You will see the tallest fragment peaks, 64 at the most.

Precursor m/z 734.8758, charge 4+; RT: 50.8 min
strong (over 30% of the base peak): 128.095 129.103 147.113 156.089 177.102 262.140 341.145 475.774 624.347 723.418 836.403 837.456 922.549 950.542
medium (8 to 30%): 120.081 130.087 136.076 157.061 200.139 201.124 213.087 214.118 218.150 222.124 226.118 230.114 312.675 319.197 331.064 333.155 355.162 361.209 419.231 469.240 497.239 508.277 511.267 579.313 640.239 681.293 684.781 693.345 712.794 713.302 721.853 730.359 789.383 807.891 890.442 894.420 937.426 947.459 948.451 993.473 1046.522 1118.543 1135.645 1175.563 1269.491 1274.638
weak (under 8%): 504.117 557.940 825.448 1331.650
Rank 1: RPQELVNLLSDPDQGVEVTGH(cam)FETAK (tentative) / RPQELVNLLSDPDQGVEVTGHFE(cam)TAK (doubtful)
The doubt is over which residue is modified.
Neutral mass: 2935.474 Da
Fragment annotation, assuming the first: 120.081 -> imm. F | 129.103 -> y(1)-H2O | 130.087 -> y(1)-NH3 | 147.113 -> y(1) | 200.139 -> y(2)-H2O | 201.124 -> y(2)-NH3 | 213.087 -> internal DP | 214.118 -> internal VN | 218.150 -> y(2) | 226.118 -> internal PQ | 312.675 -> b(5)^2 | 319.197 -> y(3) | 341.145 -> internal PDQ | 355.162 -> internal PQE | 419.231 -> b(7)^2 | 475.774 -> b(8)^2 | 511.267 -> b(4) | 557.940 -> y(15)^3 | 624.347 -> b(5) | 721.853 -> y(13)-NH3^2 | 723.418 -> b(6) | 730.359 -> y(13)^2 | 789.383 -> y(6) | 836.403 -> y(15)^2 | 837.456 -> b(7) | 922.549 -> a(8) | 937.426 -> y(17)^2 | 947.459 -> y(8) | 950.542 -> b(8) | 1046.522 -> y(9) | 1175.563 -> y(10) | 1274.638 -> y(11) | 1331.650 -> y(12)

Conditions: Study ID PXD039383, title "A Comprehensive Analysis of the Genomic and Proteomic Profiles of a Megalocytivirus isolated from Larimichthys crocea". The sample was prepared from Megalocytivirus sp. The peptides come from proteins digested with trypsin. The fragmentation method was HCD, and the measurements were made on Q Exactive HF.